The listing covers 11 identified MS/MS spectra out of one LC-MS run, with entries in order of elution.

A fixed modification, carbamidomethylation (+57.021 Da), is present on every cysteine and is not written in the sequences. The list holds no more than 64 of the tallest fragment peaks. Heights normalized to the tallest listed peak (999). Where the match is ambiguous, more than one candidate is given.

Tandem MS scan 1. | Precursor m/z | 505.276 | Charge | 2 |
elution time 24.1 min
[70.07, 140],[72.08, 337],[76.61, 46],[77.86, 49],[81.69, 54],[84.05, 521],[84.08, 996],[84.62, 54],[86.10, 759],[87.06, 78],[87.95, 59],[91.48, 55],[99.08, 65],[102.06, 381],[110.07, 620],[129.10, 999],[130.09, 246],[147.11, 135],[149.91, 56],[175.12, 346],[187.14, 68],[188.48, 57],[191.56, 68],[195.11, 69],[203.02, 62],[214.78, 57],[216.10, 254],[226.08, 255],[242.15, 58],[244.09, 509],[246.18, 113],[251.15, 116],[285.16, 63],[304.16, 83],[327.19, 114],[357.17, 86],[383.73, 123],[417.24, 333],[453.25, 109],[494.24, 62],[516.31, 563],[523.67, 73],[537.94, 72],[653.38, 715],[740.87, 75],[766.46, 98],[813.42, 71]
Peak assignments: 175.12 y1 +R, 304.16 y2 +E, 417.24 y3 +L, 516.31 y4 +V, 653.38 y5 +H, 327.19 y5++, 766.46 y6 +L, 383.73 y6++, 244.09 b2 +NE, 357.17 b3 +L, 494.24 b4 +H, 226.08 b2-H2O, 87.06 a1, 216.10 a2, 251.15 int LH, 72.08 Imm-V, 84.05 Imm-E-H2O, 86.10 Imm-L/I, 102.06 Imm-E, 110.07 Imm-H
Possible peptides:
1) NELHVLER 99%
Modified residues: none; Share of listed intensity explained: 62%; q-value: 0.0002

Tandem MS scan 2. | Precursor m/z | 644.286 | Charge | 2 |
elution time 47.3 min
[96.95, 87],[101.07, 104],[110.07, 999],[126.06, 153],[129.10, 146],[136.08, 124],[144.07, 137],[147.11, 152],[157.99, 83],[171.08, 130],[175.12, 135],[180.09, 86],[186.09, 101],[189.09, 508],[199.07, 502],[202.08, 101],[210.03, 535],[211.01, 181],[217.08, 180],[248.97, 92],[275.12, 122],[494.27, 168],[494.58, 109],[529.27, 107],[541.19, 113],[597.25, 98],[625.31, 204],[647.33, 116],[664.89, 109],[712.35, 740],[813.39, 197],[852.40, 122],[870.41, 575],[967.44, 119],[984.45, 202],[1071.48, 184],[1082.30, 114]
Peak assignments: 175.12 y1 +R, 494.27 y4 +TAF, 625.31 y5 +M, 712.35 y6 +S, 813.39 y7 +T, 870.41 y8 +G, 984.45 y9 +N, 1071.48 y10 +S, 217.08 b2 +DT, 852.40 y8-H2O, 967.44 y9-NH3, 199.07 b2-H2O, 189.09 a2, 202.08 int SN
Possible peptides:
1) DTSNGTSMTAFR 99%
Modified residues: none; Share of listed intensity explained: 50%; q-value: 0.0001

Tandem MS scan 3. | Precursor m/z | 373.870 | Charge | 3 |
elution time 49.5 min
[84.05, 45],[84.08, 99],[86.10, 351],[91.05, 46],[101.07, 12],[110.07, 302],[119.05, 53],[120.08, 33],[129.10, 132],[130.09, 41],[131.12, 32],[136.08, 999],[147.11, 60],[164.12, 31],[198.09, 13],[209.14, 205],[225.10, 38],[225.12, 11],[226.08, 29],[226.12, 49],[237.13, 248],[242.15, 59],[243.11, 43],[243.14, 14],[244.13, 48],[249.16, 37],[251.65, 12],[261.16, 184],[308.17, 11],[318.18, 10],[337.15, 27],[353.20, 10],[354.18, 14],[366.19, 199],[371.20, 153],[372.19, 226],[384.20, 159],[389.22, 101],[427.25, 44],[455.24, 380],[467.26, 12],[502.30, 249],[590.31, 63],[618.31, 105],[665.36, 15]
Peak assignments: 147.11 y1 +K, 261.16 y2 +N, 389.22 y3 +Q, 502.30 y4 +L, 251.65 y4++, 665.36 y5 +Y, 237.13 b2 +HV, 384.20 b3 +F, 455.24 b4 +A, 618.31 b5 +Y, 129.10 y1-H2O, 130.09 y1-NH3, 243.14 y2-H2O, 244.13 y2-NH3, 371.20 y3-H2O, 372.19 y3-NH3, 209.14 a2, 427.25 a4, 590.31 a5, 242.15 int LQ, 243.11 int QN, 318.18 int VFA, 84.05 Imm-Q-NH3, 84.08 Imm-K-NH3, 86.10 Imm-L/I, 101.07 Imm-Q, 110.07 Imm-H, 120.08 Imm-F, 136.08 Imm-Y
Possible peptides:
1) HVFAYLQNK 99%
Modified residues: none; Share of listed intensity explained: 88%; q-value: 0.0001

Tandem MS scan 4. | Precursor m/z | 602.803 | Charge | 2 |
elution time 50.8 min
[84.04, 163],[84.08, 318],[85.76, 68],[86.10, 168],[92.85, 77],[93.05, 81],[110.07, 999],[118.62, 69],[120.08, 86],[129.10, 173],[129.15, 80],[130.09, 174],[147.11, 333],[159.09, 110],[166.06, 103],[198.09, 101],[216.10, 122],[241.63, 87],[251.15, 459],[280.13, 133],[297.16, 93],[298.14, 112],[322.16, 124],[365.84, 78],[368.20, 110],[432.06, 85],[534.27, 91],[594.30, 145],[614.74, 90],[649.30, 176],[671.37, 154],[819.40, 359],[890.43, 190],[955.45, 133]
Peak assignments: 147.11 y1 +K, 534.27 y4 +NCI, 649.30 y5 +D, 819.40 y7 +GL, 890.43 y8 +A, 216.10 b2 +QS, 129.10 y1-H2O, 130.09 y1-NH3, 198.09 b2-H2O, 297.16 b3-H2O, 298.14 b3-NH3, 368.20 b4-H2O, 594.30 prec-NH3++, 84.04 Imm-Q-NH3, 84.08 Imm-K-NH3, 86.10 Imm-L/I
Possible peptides:
1) QSVAGLDNCIK 99%
Modified residues: only the fixed ones; Share of listed intensity explained: 48%; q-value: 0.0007

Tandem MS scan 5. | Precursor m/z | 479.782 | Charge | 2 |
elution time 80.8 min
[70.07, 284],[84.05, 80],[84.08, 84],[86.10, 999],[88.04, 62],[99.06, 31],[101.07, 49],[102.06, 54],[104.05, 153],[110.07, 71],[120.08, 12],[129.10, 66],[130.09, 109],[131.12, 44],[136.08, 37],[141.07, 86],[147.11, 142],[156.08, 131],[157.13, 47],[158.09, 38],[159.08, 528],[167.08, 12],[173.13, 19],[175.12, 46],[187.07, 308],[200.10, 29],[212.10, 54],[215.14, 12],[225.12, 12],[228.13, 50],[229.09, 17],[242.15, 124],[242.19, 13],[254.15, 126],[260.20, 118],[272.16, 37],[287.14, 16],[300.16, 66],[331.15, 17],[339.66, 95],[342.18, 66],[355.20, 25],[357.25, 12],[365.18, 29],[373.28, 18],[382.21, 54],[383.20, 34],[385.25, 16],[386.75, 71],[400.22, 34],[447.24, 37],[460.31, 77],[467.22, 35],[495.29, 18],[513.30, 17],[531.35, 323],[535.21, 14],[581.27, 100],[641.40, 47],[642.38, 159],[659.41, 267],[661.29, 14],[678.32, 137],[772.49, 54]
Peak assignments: 147.11 y1 +K, 260.20 y2 +I, 373.28 y3 +I, 460.31 y4 +S, 531.35 y5 +A, 659.41 y6 +Q, 772.49 y7 +L, 386.75 y7++, 187.07 b2 +DA, 300.16 b3 +L, 129.10 y1-H2O, 130.09 y1-NH3, 242.19 y2-H2O, 641.40 y6-H2O, 642.38 y6-NH3, 88.04 a1, 159.08 a2, 272.16 a3, 200.10 int QA, 242.15 int LQ, 287.14 int QAS, 385.25 int ASII, 400.22 int LQAS, 84.05 Imm-Q-NH3, 84.08 Imm-K-NH3, 86.10 Imm-L/I, 101.07 Imm-Q
Possible peptides:
1) DALQASIIK 99%
Modified residues: none; Share of listed intensity explained: 66%; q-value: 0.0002
Likely co-fragmented peptide: INNLSSMPNYER (3+, m/z 479.90): 175.12 y1, 228.13 b2, 342.18 b3, 467.22 y3, 581.27 y4, 678.32 y5

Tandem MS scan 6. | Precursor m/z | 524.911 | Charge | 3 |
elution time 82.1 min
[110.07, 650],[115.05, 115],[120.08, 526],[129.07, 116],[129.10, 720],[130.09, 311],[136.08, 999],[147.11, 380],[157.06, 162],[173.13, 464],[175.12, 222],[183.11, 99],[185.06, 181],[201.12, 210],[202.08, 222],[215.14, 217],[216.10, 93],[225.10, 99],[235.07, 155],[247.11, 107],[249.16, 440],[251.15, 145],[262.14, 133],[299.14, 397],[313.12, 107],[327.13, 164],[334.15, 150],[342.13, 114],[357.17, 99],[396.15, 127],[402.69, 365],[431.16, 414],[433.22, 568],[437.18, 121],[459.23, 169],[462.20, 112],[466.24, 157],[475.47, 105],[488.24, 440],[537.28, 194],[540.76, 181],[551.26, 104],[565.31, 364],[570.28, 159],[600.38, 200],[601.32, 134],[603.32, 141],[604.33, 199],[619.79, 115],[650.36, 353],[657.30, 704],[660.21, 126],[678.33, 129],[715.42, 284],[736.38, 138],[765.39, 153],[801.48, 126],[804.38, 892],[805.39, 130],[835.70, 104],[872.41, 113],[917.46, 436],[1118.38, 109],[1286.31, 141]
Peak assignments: 175.12 y1 +R, 433.22 y4 +SNG, 570.28 y5 +H, 657.30 y6 +S, 804.38 y7 +F, 402.69 y7++, 917.46 y8 +L, 459.23 y8++, 540.76 y9++ +Y, 202.08 b2 +SN, 185.06 b2-NH3, 313.12 b3-NH3, 110.07 Imm-H, 120.08 Imm-F, 136.08 Imm-Y
Possible peptides:
1) SNQYYLFSHSNGR 99%
Modified residues: none; Share of listed intensity explained: 40%; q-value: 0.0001

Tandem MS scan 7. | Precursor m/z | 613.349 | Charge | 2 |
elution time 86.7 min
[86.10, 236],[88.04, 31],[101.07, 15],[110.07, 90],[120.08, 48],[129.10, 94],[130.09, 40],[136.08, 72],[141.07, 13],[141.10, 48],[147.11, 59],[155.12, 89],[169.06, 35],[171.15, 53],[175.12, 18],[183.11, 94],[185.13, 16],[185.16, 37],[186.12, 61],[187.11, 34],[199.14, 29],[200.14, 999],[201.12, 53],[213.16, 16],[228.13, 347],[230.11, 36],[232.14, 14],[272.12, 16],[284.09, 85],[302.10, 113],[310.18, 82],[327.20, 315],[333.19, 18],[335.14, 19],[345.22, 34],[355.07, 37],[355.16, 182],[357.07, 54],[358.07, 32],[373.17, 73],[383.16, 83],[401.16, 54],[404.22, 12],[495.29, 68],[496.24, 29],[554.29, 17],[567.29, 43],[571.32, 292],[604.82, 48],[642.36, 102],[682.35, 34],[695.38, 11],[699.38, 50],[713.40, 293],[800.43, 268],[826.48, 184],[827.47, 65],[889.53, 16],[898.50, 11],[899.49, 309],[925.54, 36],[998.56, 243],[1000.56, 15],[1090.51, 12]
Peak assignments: 147.11 y1 +K, 310.18 y2 +Y, 495.29 y4 +GK, 642.36 y5 +F, 713.40 y6 +A, 826.48 y7 +I, 186.12 b2 +KG, 129.10 y1-H2O, 130.09 y1-NH3, 899.49 b9-NH3, 272.12 int GDV, 333.19 int FGK, 86.10 Imm-L/I, 88.04 Imm-D, 120.08 Imm-F, 136.08 Imm-Y
Possible peptides:
1) KGDVIAFGKYK 99%
Modified residues: none; Share of listed intensity explained: 28%; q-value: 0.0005

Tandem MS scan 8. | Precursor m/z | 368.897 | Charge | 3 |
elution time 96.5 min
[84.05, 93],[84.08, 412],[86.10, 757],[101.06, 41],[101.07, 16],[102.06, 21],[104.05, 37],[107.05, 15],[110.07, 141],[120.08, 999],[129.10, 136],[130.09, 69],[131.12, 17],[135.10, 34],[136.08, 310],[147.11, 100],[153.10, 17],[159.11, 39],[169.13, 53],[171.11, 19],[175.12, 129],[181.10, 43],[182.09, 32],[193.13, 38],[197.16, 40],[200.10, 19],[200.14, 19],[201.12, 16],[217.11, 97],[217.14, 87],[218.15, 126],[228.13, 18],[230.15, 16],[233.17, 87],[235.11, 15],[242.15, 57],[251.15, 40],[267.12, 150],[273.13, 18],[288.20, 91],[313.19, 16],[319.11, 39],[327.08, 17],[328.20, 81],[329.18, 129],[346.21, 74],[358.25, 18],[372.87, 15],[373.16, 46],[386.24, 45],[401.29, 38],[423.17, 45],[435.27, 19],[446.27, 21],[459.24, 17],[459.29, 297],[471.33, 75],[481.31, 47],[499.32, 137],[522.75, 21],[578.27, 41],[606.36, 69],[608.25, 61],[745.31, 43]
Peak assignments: 147.11 y1 +K, 218.15 y2 +A, 346.21 y3 +Q, 459.29 y4 +L, 230.15 y4++, 606.36 y5 +F, 386.24 b4, 499.32 b5 +L, 129.10 y1-H2O, 130.09 y1-NH3, 200.14 y2-H2O, 201.12 y2-NH3, 328.20 y3-H2O, 329.18 y3-NH3, 481.31 b5-H2O, 435.27 b8-H2O++, 358.25 a4, 471.33 a5, 171.11 int IG, 200.10 int QA, 242.15 int LQ, 313.19 int LQA, 84.05 Imm-Q-NH3, 84.08 Imm-K-NH3, 86.10 Imm-L/I, 101.07 Imm-Q, 120.08 Imm-F
Possible peptides:
1) KIGSLFLQAK 99%
Modified residues: none; Share of listed intensity explained: 66%; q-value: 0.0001

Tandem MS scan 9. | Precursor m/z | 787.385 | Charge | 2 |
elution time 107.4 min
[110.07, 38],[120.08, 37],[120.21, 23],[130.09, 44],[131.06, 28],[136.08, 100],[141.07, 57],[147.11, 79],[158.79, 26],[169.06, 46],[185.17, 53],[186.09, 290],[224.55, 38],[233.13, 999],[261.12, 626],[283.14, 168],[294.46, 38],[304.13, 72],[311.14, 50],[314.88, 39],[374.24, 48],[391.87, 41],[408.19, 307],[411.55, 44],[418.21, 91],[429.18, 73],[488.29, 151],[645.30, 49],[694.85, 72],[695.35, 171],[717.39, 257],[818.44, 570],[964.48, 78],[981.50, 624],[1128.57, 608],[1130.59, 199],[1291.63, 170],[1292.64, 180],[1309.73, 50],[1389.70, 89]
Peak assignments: 147.11 y1 +K, 374.24 y3 +NL, 488.29 y4 +N, 717.39 y6 +TQ, 818.44 y7 +T, 981.50 y8 +Y, 1128.57 y9 +F, 1291.63 y10 +Y, 694.85 y11++ +P, 186.09 b2 +AN, 283.14 b3 +P, 130.09 y1-NH3, 964.48 y8-NH3, 169.06 b2-NH3, 429.18 b4-NH3, 233.13 int PY-CO, 261.12 int PY, 311.14 int YF, 408.19 int PYF, 120.08 Imm-F, 136.08 Imm-Y, 1292.64 y10 iso1
Possible peptides:
1) ANPYFYTTQNNLK 99%
Modified residues: none; Share of listed intensity explained: 83%; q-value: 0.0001

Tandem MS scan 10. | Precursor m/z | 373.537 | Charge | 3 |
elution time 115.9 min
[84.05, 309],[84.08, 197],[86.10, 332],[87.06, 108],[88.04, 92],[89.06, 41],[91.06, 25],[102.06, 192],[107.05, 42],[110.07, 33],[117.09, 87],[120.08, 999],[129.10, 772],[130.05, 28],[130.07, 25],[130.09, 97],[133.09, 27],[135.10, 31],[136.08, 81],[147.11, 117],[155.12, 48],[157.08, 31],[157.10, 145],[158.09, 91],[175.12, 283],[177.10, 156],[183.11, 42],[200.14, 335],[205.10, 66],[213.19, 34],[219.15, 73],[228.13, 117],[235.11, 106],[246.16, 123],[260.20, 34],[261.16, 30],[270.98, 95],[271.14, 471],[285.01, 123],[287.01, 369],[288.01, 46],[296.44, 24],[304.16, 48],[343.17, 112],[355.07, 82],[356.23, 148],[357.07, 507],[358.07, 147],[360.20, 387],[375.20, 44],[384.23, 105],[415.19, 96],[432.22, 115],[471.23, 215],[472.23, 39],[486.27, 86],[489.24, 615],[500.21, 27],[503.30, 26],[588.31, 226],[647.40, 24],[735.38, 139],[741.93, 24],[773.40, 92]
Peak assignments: 175.12 y1 +R, 246.16 y2 +A, 360.20 y3 +N, 489.24 y4 +E, 588.31 y5 +V, 735.38 y6 +F, 157.10 b2 +GV, 271.14 b3 +N, 384.23 b4 +L, 158.09 y1-NH3, 343.17 y3-NH3, 471.23 y4-H2O, 129.10 a2, 200.14 int NL-CO, 228.13 int NL, 261.16 int LF, 375.20 int NLF, 84.05 Imm-E-H2O, 86.10 Imm-L/I, 87.06 Imm-N, 102.06 Imm-E, 120.08 Imm-F
Possible peptides:
1) GVNLFVENAR 99%
Modified residues: none; Share of listed intensity explained: 63%; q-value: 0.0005

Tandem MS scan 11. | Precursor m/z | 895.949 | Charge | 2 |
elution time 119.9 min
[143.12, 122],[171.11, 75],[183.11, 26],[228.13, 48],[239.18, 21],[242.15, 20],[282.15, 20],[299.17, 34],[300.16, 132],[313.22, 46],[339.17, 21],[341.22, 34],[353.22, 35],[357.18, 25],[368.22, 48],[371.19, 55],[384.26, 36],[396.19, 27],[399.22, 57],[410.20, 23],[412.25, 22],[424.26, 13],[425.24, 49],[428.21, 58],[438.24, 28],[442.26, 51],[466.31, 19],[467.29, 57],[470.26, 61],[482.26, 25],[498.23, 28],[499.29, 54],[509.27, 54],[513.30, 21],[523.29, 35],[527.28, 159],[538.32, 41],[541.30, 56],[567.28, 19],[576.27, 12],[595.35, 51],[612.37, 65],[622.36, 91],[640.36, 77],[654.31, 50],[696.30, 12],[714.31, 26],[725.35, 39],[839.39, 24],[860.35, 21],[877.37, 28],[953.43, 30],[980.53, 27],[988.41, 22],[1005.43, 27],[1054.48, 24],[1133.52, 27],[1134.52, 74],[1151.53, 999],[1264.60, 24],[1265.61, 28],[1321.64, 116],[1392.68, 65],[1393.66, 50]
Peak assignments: 438.24 y3 +YQK, 567.28 y4 +E, 654.31 y5 +S, 725.35 y6 +A, 839.39 y7 +N, 953.43 y8 +N, 1054.48 y9 +T, 1151.53 y10 +P, 576.27 y10++, 1264.60 y11 +I, 1321.64 y12 +G, 1392.68 y13 +A, 171.11 b2 +GL, 300.16 b3 +E, 399.22 b4 +V, 470.26 b5 +A, 527.28 b6 +G, 640.36 b7 +I, 1133.52 y10-H2O, 1134.52 y10-NH3, 282.15 b3-H2O, 509.27 b6-H2O, 622.36 b7-H2O, 143.12 a2, 442.26 a5, 499.29 a6, 612.37 a7, 228.13 int VAG, 242.15 int AGI, 341.22 int VAGI, 357.18 int EVAG, 498.23 int PTNNA, 1265.61 y11 iso1
Possible peptides:
1) GLEVAGIPTNNASEYQK 99%
Modified residues: none; Share of listed intensity explained: 73%; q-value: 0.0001

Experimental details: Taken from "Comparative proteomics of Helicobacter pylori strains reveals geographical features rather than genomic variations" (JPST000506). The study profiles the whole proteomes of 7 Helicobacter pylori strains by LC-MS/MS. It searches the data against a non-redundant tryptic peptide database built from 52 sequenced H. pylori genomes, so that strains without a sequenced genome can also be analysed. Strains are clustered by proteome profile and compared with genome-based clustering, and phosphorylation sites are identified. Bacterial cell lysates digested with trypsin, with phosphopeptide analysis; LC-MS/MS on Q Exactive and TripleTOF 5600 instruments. Conditions of this sample: organism: Helicobacter pylori. The peptides result from digestion with trypsin.